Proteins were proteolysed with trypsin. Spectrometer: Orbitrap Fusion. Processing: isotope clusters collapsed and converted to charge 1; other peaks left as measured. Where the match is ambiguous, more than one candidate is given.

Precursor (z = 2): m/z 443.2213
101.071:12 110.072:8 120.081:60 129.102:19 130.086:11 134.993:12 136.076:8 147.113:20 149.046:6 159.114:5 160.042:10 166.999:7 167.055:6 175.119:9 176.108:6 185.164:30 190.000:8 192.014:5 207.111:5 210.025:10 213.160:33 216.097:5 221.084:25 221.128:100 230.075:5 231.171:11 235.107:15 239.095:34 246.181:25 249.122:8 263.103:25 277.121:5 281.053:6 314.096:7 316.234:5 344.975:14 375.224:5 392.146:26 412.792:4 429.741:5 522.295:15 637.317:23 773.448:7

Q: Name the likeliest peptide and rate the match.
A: TFDFEVK
Estimated probability: 98%
Competing matches: none

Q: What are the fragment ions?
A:
mz,ion
120.081,immonium F
129.102,y(1)-H2O
130.086,y(1)-NH3
147.113,y(1)
221.128,a(2)
235.107,internal-FD-CO
246.181,y(2)
249.122,b(2)
263.103,internal-FD
277.121,internal-FE
375.224,y(3)
392.146,internal-DFE
522.295,y(4)
637.317,y(5)

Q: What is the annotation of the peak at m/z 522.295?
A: Peak m/z 522.295 -> y(4): the last 4 residues (FEVK), charge 1+.

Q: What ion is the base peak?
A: Peak at m/z 221.128, assigned a(2): the first 2 residues (TF), charge 1+, minus CO.

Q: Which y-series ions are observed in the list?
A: y1, y2, y3, y4 and y5.